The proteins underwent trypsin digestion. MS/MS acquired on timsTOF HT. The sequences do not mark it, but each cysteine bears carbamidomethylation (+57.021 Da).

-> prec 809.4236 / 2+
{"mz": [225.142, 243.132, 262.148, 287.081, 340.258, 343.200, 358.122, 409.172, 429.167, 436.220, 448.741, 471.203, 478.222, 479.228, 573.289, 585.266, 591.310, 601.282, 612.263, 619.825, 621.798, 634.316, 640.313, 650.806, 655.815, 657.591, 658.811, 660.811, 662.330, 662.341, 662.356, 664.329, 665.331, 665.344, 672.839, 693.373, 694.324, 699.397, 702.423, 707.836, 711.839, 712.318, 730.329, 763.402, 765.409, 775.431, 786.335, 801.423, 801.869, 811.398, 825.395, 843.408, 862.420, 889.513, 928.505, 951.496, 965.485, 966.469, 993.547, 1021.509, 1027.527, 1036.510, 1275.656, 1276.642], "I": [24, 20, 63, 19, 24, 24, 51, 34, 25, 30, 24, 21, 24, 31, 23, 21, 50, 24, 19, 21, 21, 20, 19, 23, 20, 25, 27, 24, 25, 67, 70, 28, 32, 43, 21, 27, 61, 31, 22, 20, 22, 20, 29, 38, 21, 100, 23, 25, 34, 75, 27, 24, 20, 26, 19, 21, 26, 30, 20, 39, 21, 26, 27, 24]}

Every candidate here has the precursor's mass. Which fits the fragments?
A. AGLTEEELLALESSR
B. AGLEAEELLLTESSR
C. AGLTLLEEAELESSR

A

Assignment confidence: 99%
Explained peaks: y(7)+ 775.431, y(6)+ 662.341, y(2)+ 262.148, y(5)+ 591.310, b(7)+ 730.329, y(11)+ 1275.656, b(8)-H2O+ 825.395, b(6)+ 601.282, b(4)+ 343.200, b(8)+ 843.408, y(4)+ 478.222, y(5)-H2O+ 573.289, b(10)+ 1027.527, b(7)-H2O+ 712.318